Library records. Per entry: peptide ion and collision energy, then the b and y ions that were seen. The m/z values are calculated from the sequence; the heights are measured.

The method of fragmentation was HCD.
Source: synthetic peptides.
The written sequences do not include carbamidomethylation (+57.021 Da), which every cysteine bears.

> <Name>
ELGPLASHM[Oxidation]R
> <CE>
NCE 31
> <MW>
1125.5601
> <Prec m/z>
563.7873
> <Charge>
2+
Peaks
[442.724,100] <y8^2>
[617.282,57] <y5>
[414.213,54] <y7^2>
[546.245,52] <y4>
[884.441,40] <y8>
[730.366,19] <y6>
[827.419,19] <y7>
[459.213,13] <y3>
[499.266,13] <y9^2>
[175.119,8] <y1>
[322.154,8] <y2>
[243.134,7] <b2>
[365.687,5] <y6^2>
[309.145,4] <y5^2>
[300.155,1] <b3>
[805.420,1] <b8>

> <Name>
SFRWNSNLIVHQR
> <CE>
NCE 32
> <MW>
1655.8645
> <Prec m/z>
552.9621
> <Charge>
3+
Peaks
[539.305,100] <y4>
[652.389,46] <y5>
[892.406,44] <b7>
[440.236,43] <y3>
[1005.490,30] <b8>
[175.119,15] <y1>
[220.622,14] <y3^2>
[270.156,12] <y4^2>
[303.178,11] <y2>
[765.473,11] <y6>
[778.363,10] <b6>
[446.707,9] <b7^2>
[503.249,9] <b8^2>
[691.331,8] <b5>
[326.698,7] <y5^2>
[1118.574,5] <b9>
[879.516,4] <y7>
[235.108,3] <b2>
[389.685,3] <b6^2>
[391.209,3] <b3>
[1217.643,3] <b10>
[383.240,2] <y6^2>
[577.288,2] <b4>
[677.854,2] <b11^2>
[741.884,2] <b12^2>
[346.169,1] <b5^2>
[785.423,1] <y12^2>
[966.548,1] <y8>

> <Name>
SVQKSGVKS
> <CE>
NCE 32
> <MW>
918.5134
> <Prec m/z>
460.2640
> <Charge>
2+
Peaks
[733.420,100] <y7>
[187.108,63] <b2>
[605.362,63] <y6>
[234.145,46] <y2>
[477.267,46] <y5>
[106.050,38] <y1>
[416.748,28] <y8^2>
[686.383,21] <b7>
[315.166,18] <b3>
[367.214,15] <y7^2>
[390.235,13] <y4>

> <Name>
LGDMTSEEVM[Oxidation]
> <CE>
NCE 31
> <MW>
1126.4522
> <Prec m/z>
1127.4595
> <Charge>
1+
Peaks
[265.122,100] <y2>
[166.053,85] <y1>
[286.140,79] <b3>
[863.345,67] <b8>
[518.228,45] <b5>
[734.303,27] <b7>
[962.414,26] <b9>
[610.239,20] <y5>
[394.164,16] <y3>
[523.207,16] <y4>
[605.260,15] <b6>

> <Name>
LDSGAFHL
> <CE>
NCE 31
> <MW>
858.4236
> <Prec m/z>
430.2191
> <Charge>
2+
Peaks
[269.161,100] <y2>
[631.320,55] <y6>
[746.347,47] <y7>
[229.118,30] <b2>
[728.336,21] <b7>
[416.229,17] <y3>
[544.288,14] <y5>
[487.266,9] <y4>
[132.102,6] <y1>

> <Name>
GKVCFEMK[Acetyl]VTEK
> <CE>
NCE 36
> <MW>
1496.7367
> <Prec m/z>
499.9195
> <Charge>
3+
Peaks
[377.203,100] <y3>
[476.271,84] <y4>
[646.377,73] <y5>
[147.113,64] <y1>
[777.417,48] <y6>
[445.223,38] <b4>
[276.155,32] <y2>
[186.124,29] <b2>
[592.291,22] <b5>
[721.334,19] <b6>
[285.192,12] <b3>
[852.374,12] <b7>
[906.460,8] <y7>
[389.212,4] <y6^2>
[323.692,3] <y5^2>

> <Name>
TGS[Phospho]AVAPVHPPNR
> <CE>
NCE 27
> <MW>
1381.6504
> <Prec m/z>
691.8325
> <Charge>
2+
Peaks
[816.448,100] <y7>
[483.267,73] <y4>
[887.485,51] <y8>
[444.246,21] <y8^2>
[900.398,17] <b9>
[620.326,15] <y5>
[408.727,12] <y7^2>
[529.299,12] <y10^2>
[986.553,10] <y9>
[496.180,7] <b5>
[1057.590,7] <y10>
[493.780,6] <y9^2>
[567.217,6] <b6>
[612.798,6] <y11^2>
[175.119,5] <y1>

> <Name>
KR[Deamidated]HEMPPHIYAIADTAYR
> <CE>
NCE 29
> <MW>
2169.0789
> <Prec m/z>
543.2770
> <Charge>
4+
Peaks
[681.343,100] <b11^2>
[625.294,65] <y5>
[510.267,47] <y4>
[696.331,47] <y6>
[737.885,38] <b12^2>
[409.219,36] <y3>
[507.751,36] <b8^2>
[454.564,33] <b11^3>
[744.386,30] <y13^2>
[645.824,27] <b10^2>
[338.182,20] <y2>
[564.293,19] <b9^2>
[430.885,18] <b10^3>
[830.917,12] <b14^2>
[809.415,11] <y7>
[773.403,10] <b13^2>
[175.119,6] <y1>
[342.168,6] <b5^2>
[376.531,6] <b9^3>
[683.329,6] <b5>
[880.452,6] <y8>
[255.637,5] <y4^2>
[338.836,5] <b8^3>
[1043.516,5] <y9>
[390.695,4] <b6^2>
[492.259,3] <b12^3>
[554.280,3] <b14^3>
[313.151,2] <y5^2>
[348.669,2] <y6^2>
[423.246,2] <b3>
[552.289,2] <b4>
[881.441,2] <b15^2>

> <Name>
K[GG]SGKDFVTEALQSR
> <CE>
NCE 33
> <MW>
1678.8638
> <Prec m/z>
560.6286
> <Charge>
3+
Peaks
[804.421,100] <y7>
[574.331,74] <y5>
[703.373,57] <y6>
[503.294,39] <y4>
[777.389,29] <b6>
[390.210,26] <y3>
[876.457,17] <b7>
[262.151,10] <y2>
[389.198,10] <b6^2>
[630.321,9] <b5>
[903.489,8] <y8>
[489.256,6] <b8^2>
[330.177,5] <b2>
[515.294,5] <b4>
[589.296,5] <b10^2>
[719.370,5] <y13^2>
[175.119,4] <y1>
[402.714,4] <y7^2>
[438.732,4] <b7^2>
[553.777,3] <b9^2>
[675.854,3] <y12^2>
[977.505,3] <b8>
[1050.558,3] <y9>
[1165.585,3] <y10>
[1177.585,2] <b10>
[252.150,1] <y4^2>
[647.344,1] <y11^2>
[1106.548,1] <b9>